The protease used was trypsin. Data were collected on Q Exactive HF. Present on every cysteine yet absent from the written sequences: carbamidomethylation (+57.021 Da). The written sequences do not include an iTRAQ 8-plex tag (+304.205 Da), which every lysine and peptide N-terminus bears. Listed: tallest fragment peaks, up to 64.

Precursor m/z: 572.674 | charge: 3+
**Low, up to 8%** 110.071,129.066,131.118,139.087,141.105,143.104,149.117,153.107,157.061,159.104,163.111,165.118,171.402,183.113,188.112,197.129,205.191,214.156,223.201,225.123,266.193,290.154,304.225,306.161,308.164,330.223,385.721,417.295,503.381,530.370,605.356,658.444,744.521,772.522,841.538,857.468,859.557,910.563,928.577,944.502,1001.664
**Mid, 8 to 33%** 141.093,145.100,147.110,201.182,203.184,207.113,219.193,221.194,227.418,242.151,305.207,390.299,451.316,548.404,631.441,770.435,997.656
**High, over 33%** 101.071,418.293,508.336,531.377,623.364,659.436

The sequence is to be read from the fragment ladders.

For precursor m/z 572.674 and charge 3+: neutral mass 1715.000 Da.

Start at 19.018 (water plus a proton) and follow the y series from the C-terminus:
y1 451.316: +432.298 = K(+304.21)
y2 508.336: +57.020 = G
y3 623.364: +115.028 = possibly D
y4 770.435: +147.071 = F
y5 857.468: +87.033 = S
y6 944.502: +87.034 = S
Last y ion to whole peptide (MH+): 771.51 = a gap that this step does not resolve

Starting from a proton (1.007), the b series reads from the N-terminus:
b1 418.293: +417.286 = L/I with the terminal +304.21
b2 531.377: +113.084 = L/I
b3 659.436: +128.059 = Q
b4 772.522: +113.086 = L/I
b5 859.557: +87.035 = S

These singly charged ions give only part of the sequence: LLQLSSF[115.028]GK. Leu and Ile weigh the same, so both are written L.

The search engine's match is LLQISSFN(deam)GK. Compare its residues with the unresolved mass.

N(deam) weighs 115.027, for the gap of 115.028.
Peptide mass: 1715.008 Da (calculated).

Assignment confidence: 0.99
Assigned peaks:
mz,ion
451.316,y_1
508.336,y_2
623.364,y_3
770.435,y_4
385.721,y_4^2
857.468,y_5
944.502,y_6
418.293,b_1
531.377,b_2
659.436,b_3
772.522,b_4
859.557,b_5
605.356,y_3-18
841.538,b_5-18
928.577,b_6-18
390.299,a_1
503.381,a_2
631.441,a_3
744.521,a_4
214.156,int. LQ-28
242.151,int. LQ
101.071,immonium Q